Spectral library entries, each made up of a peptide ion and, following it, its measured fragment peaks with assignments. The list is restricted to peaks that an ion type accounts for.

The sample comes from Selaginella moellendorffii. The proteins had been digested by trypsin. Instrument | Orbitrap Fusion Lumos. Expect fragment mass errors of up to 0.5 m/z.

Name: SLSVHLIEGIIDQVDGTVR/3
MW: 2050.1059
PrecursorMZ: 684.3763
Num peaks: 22
432.5 19 y4
445.5 20 y8^2
502.0 27 y9^2
525.6 51 b10^2
529.4 15 y5-18
547.4 96 y5
548.5 22 y5 isotope
582.2 29 b11^2
639.5 11 b12^2
646.5 32 y6
651.6 11 y12^2
703.8 34 b13^2
753.3 100 b14^2
774.7 17 y7
810.8 52 b15^2
889.7 71 y8 or b17^2
936.7 17 b9
939.4 23 b18^2
1002.8 21 y9
1003.7 10 y9 isotope
1049.8 49 b10
1050.8 31 b10 isotope
Est. probability: 0.99